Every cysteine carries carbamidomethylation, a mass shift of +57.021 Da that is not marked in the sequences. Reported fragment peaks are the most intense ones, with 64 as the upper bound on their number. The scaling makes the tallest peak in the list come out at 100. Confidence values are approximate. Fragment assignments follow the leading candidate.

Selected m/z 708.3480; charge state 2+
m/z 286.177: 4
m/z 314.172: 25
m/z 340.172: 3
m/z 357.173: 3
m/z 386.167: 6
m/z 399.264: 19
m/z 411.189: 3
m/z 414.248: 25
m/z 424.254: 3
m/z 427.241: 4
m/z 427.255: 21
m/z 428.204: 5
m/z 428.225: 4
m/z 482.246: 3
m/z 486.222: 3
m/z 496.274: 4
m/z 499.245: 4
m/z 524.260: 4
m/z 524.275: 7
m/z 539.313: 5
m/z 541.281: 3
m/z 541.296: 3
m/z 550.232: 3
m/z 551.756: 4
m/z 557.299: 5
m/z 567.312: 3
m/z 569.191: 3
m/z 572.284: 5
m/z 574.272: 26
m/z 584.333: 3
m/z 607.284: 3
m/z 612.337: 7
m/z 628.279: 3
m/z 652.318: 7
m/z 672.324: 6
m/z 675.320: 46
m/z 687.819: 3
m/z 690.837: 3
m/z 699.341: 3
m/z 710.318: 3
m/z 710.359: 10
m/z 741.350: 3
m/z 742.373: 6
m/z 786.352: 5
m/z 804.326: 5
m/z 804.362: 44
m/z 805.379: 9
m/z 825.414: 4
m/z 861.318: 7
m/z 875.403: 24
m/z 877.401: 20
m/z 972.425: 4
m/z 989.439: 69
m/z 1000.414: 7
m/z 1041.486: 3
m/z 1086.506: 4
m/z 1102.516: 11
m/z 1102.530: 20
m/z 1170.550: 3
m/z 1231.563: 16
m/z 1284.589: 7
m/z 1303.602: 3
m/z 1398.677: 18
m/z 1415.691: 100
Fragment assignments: 414.248 y4 | 574.272 y5 | 675.320 y6 | 804.362 y7 | 875.403 y8 | 989.439 y9 | 1102.530 y10 | 1231.563 y11 | 314.172 b3 | 427.255 b4 | 541.296 b5 | 612.337 b6 | 1170.550 b11 | 786.352 y7-H2O | 972.425 y9-NH3 | 486.222 y9-H2O 2+ | 607.284 y11-H2O 2+ | 1284.589 y12-H2O | 524.275 b5-NH3 | 825.414 b8-NH3 | 286.177 a3 | 699.341 precursor-H2O 2+ | 1415.691 precursor
Peptide: IAEINAETCPAAR, 99%
Modified residues: only the fixed ones | Formula: C58H98N18O21S | Share of listed intensity explained: 67% | Cleavages seen: 9 of 12 | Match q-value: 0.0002 | Protein match: 3-methylmercaptopropionyl-CoA ligase (CCNA_00970, A0A0H3C895) | Taxon: Caulobacter vibrioides

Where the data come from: Organism(s): Caulobacter vibrioides NA1000. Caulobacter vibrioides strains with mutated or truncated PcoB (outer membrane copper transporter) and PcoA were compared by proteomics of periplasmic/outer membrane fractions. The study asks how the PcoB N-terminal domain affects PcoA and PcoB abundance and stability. Recorded for this sample: strain: NA1000; medium: PYE. Protein digestion was performed with trypsin. Spectra from timsTOF Pro.